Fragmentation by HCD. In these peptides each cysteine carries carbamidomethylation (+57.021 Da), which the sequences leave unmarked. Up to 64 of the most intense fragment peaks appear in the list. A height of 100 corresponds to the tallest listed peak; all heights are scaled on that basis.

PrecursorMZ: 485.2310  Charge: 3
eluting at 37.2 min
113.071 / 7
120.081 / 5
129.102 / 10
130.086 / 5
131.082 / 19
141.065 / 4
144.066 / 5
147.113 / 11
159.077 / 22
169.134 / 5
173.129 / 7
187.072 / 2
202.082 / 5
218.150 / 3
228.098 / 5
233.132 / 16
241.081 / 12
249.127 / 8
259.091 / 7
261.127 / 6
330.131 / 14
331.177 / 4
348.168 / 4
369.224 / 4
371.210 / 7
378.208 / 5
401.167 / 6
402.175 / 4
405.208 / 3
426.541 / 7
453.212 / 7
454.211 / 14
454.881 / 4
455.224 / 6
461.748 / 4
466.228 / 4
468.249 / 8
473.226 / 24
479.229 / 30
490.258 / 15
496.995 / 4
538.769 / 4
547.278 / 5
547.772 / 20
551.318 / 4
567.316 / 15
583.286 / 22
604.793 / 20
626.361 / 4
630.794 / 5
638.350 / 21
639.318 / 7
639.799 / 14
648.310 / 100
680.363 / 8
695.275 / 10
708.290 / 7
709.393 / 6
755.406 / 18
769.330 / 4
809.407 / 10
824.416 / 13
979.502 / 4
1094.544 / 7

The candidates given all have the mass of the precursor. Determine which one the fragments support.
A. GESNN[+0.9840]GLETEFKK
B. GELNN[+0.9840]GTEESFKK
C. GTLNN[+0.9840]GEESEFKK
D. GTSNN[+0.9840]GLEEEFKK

Option D: GTSNN[+0.9840]GLEEEFKK.

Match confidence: good
Interpreted peaks:
* 648.310 = y11^2
* 479.229 = precursor-H2O^3
* 159.077 = b2
* 547.772 = y9^2
* 604.793 = y10^2
* 131.082 = a2
* 490.258 = y8^2
* 639.799 = y11-NH3^2
* 241.081 = int. EE-H2O
* 147.113 = y1
* 129.102 = y1-H2O
* 809.407 = y6
* 680.363 = y5
* 259.091 = int. EE
* 1094.544 = y9
* 120.081 = Imm-F
* 202.082 = int. SN
* 130.086 = y1-NH3
* 228.098 = b3-H2O
* 551.318 = y4
* 461.748 = y7^2
* 466.228 = y12^3
* 979.502 = y8
* 538.769 = y9-H2O^2
* 141.065 = b2-H2O
* 405.208 = y6^2